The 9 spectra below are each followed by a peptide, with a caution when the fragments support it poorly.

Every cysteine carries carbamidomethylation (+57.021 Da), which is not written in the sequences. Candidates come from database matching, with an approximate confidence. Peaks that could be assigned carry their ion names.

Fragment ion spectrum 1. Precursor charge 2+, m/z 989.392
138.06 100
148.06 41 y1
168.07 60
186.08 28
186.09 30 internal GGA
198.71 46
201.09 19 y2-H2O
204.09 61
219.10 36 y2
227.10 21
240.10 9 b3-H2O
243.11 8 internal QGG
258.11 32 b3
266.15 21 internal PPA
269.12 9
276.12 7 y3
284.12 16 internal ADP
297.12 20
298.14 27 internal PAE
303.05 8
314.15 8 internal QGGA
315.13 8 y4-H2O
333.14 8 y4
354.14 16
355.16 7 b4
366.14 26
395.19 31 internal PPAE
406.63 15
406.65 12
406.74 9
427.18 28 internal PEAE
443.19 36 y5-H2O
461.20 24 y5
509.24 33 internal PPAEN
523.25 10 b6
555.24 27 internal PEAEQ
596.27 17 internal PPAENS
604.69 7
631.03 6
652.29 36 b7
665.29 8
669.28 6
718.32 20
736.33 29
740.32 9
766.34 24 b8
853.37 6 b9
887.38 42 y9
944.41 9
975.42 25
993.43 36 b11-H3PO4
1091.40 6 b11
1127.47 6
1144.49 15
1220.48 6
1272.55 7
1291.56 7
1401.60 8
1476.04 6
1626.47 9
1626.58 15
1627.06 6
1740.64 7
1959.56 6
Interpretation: AADPPAENSS[+79.9663]APEAEQGGAE
Certainty: 95%
Runners-up: nothing close
Calculated monoisotopic mass: 1976.7637 Da | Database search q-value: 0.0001

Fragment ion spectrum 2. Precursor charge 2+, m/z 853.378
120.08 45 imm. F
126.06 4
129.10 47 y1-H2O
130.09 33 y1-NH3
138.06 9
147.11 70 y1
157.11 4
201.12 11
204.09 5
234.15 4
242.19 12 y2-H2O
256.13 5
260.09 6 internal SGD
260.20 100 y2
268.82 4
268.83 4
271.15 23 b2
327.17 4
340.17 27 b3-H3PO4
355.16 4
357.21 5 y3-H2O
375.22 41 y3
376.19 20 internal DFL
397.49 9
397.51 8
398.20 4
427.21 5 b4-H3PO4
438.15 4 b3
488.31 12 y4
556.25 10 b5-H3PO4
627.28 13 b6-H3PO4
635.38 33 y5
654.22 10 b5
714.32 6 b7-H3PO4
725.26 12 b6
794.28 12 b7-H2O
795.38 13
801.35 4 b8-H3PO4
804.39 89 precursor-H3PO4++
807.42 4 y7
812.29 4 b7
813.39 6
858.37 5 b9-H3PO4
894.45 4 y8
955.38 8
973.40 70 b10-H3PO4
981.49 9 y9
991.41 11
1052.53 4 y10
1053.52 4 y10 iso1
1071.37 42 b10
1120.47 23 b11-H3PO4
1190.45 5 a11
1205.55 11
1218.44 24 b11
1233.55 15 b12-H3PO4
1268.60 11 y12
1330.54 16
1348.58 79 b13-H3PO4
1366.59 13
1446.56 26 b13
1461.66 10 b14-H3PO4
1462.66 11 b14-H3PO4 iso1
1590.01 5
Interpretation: RNS[+79.9663]SEASSGDFLDLK
Certainty: 99%
Runners-up: nothing close
Calculated monoisotopic mass: 1704.7356 Da | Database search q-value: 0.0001

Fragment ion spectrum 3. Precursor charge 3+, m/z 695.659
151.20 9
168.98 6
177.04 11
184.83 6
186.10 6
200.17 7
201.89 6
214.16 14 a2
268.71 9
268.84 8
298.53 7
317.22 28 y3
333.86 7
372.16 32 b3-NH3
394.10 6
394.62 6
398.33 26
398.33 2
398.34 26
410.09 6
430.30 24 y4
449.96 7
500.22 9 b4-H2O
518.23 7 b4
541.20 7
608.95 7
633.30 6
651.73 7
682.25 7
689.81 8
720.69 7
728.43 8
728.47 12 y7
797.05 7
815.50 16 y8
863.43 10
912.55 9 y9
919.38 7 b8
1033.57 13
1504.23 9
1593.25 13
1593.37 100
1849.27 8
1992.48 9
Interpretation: QLM[+15.9949]EQDASSS[+79.9663]PSAQVIGLK
Certainty: 65%
Runners-up: QLM[+15.9949]EQDASS[+79.9663]SPSAQVIGLK (15%); QLM[+15.9949]EQDAS[+79.9663]SSPSAQVIGLK (5%)

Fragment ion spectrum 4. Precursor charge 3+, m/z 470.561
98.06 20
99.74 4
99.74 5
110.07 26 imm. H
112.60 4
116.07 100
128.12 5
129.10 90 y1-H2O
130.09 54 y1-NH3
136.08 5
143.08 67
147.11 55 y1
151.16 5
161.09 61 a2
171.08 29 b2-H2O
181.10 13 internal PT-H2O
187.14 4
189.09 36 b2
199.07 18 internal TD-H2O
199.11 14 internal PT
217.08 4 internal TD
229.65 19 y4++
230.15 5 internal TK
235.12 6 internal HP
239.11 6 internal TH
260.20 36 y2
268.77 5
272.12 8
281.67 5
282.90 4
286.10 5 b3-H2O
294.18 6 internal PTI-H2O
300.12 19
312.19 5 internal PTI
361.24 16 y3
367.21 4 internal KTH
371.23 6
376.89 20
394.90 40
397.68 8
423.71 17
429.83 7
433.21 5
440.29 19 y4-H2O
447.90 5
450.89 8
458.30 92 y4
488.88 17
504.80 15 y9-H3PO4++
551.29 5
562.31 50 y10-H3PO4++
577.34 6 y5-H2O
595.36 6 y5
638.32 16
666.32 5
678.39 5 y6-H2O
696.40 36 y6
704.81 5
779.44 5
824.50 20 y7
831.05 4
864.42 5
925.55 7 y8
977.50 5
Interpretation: STDT[+79.9663]TKTHPTIK
Certainty: 85%
Runners-up: STDTT[+79.9663]KTHPTIK (15%)
Calculated monoisotopic mass: 1408.6599 Da | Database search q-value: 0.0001

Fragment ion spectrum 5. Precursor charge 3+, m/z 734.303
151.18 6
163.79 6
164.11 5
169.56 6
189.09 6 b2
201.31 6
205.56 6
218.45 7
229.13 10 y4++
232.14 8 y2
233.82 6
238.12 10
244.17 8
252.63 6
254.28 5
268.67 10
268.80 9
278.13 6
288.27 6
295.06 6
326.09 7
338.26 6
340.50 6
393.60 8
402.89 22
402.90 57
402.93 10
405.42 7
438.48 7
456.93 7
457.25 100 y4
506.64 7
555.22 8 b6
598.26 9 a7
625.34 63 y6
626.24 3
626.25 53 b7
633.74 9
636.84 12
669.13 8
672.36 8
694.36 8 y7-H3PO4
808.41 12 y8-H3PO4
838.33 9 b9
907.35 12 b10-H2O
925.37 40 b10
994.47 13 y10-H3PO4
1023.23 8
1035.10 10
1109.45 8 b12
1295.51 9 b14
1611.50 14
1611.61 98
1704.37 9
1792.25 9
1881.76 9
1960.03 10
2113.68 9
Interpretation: TSGGDHAPDSPSGENS[+79.9663]PAPQGR
Certainty: 99%
Runners-up: nothing close
Calculated monoisotopic mass: 2199.8818 Da | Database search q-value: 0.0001

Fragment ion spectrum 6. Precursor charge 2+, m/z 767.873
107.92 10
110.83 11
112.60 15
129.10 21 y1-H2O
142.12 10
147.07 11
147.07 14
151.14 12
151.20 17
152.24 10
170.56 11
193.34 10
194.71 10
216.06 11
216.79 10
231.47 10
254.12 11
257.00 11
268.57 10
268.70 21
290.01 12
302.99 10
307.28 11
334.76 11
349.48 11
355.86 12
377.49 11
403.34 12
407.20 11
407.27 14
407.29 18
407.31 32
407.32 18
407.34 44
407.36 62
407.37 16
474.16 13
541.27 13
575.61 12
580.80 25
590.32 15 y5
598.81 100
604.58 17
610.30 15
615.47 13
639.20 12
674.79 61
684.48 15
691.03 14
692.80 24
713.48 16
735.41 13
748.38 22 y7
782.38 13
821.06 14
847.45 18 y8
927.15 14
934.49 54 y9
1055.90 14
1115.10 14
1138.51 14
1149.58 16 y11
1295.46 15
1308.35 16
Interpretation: GAAGENTSVSAGEEKK
Certainty: 90%
Runners-up: nothing close
Calculated monoisotopic mass: 1533.7271 Da | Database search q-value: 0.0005

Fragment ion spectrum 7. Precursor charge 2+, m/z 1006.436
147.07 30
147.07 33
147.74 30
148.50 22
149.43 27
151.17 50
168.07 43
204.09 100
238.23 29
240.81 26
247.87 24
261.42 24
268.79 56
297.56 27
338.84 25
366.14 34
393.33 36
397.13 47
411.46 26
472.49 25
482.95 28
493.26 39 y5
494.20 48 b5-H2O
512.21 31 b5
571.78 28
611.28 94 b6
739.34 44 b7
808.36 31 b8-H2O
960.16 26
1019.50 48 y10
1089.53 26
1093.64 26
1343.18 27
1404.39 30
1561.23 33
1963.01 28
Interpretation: DTASHVQSS[+79.9663]PVQSDSSTAK
Certainty: 60%
Runners-up: DTASHVQS[+79.9663]SPVQSDSSTAK (25%)

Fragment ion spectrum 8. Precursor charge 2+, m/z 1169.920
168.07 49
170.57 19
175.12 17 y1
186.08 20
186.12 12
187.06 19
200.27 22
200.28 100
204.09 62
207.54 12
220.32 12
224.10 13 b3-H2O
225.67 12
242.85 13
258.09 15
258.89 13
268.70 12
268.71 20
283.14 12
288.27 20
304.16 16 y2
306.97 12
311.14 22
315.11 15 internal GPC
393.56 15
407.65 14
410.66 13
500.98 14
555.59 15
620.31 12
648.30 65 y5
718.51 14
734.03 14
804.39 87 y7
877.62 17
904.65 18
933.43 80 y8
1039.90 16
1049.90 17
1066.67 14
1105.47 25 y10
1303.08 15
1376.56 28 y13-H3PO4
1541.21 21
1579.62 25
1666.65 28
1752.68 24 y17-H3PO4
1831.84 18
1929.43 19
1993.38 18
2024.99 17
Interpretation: SGPCSSSSDSDS[+79.9663]GDEGVSQEER
Certainty: 45%
Runners-up: SGPCSSSSDS[+79.9663]DSGDEGVSQEER (40%); something unlisted (15%)

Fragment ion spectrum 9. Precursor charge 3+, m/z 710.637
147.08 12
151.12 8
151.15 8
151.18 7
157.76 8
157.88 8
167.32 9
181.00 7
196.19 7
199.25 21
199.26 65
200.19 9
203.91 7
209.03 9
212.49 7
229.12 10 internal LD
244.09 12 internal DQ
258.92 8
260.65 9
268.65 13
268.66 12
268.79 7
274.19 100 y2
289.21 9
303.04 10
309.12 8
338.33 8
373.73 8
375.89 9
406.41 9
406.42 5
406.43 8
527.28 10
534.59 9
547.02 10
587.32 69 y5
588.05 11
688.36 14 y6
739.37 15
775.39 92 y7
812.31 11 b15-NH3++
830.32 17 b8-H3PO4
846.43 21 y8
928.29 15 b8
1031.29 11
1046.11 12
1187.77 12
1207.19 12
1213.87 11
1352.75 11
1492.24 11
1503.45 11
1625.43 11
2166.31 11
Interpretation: DGSKS[+79.9663]EDELDQASTPTDVR
Certainty: 50%
Runners-up: DGS[+79.9663]KSEDELDQASTPTDVR (40%)

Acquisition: Species: Homo sapiens. Conditions of this sample: strain: U2OS expressing HA-RelA; material: HA-RelA immunoprecipitate from cell lysate; genotype: stable HA-RelA expression; extract: TiO2 phosphopeptide enrichment; medium: DMEM with 10% fetal bovine serum. Protease: trypsin. Instrument used: Q Exactive HF. Fragmentation used: CID.